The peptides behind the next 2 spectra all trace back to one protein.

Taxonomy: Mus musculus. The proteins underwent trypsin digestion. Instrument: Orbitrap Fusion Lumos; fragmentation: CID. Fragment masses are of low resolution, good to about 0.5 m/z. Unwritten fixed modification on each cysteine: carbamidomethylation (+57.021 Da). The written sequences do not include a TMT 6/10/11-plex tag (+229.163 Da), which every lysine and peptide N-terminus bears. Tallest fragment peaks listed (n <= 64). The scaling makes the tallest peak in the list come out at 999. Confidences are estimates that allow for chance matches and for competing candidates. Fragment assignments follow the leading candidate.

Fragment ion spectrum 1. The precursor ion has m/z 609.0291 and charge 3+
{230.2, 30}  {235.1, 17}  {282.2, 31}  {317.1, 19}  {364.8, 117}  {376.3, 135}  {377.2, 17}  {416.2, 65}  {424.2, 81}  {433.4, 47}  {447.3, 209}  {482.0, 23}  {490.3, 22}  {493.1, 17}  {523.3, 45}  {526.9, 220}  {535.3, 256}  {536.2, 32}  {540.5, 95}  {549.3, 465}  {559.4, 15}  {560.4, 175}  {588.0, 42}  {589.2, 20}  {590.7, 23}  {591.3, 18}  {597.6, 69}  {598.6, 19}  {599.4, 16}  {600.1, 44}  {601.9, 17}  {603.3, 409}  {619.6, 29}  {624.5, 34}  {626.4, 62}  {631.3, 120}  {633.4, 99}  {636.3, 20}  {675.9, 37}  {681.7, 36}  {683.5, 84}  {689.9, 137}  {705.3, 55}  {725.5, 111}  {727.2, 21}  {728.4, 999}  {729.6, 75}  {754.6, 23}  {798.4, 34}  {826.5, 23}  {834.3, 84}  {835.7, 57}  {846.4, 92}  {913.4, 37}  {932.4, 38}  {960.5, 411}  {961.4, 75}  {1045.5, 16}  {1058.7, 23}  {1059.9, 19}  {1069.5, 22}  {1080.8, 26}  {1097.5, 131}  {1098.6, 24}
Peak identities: 317.1 b(1), 364.8 y(5)²⁺, 376.3 y(1), 377.2 y(1) isotope, 416.2 b(2), 424.2 b(6)²⁺ or y(6)-H2O²⁺, 433.4 y(6)²⁺, 447.3 y(2), 490.3 y(7)²⁺, 549.3 b(8)²⁺, 560.4 y(3), 603.3 p-H2O³⁺, 626.4 b(4), 631.3 y(4), 633.4 b(10)²⁺, 683.5 b(5), 689.9 b(11)²⁺, 705.3 y(11)²⁺, 725.5 b(12)²⁺, 728.4 y(5), 729.6 y(5) isotope, 846.4 b(6), 960.5 b(7), 961.4 b(7) isotope, 1097.5 b(8), 1098.6 b(8) isotope
Peptide call: SVPIGYNHPALAK
Certainty: confident

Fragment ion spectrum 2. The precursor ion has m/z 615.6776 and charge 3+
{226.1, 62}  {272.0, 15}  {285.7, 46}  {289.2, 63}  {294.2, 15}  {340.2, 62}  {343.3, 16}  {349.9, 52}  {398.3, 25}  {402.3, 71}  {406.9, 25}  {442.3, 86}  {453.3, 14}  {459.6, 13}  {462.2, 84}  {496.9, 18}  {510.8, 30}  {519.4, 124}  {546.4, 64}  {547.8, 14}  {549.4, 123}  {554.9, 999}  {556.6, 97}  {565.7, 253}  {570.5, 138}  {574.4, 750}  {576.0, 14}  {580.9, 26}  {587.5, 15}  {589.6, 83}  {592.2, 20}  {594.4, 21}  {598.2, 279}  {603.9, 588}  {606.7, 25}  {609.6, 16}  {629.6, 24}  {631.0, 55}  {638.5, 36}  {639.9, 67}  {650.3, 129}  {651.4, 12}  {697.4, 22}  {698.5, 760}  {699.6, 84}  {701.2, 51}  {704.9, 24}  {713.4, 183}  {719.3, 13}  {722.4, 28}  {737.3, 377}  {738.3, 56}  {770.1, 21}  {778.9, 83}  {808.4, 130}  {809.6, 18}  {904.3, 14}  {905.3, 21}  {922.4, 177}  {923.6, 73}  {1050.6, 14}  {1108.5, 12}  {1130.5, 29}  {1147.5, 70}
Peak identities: 289.2 y(2), 402.3 y(3), 442.3 b(2), 462.2 y(8)²⁺ or b(6)²⁺, 519.4 b(7)²⁺, 549.4 y(4), 554.9 b(8)²⁺, 565.7 y(10)-H2O²⁺ or y(10)-NH3²⁺, 570.5 b(3), 574.4 y(10)²⁺, 589.6 b(9)-H2O²⁺, 598.2 b(9)²⁺, 638.5 y(11)²⁺, 639.9 b(10)-H2O²⁺, 650.3 y(5), 651.4 y(5) isotope, 698.5 b(4), 699.6 b(4) isotope, 713.4 b(11)-H2O²⁺, 722.4 b(11)²⁺, 737.3 y(6), 738.3 y(6) isotope, 770.1 b(12)-H2O²⁺, 778.9 b(12)²⁺, 808.4 y(7), 809.6 y(7) isotope, 922.4 y(8), 1050.6 y(9), 1147.5 y(10)
Peptide call: LVQQPQNASTFINR
Certainty: confident

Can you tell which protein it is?
4-aminobutyrate aminotransferase, mitochondrial (Abat, P61922).

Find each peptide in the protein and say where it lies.
SVPIGYNHPALAK (102-114), LVQQPQNASTFINR (115-128).

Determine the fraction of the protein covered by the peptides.
27 of 500 residues covered (5%).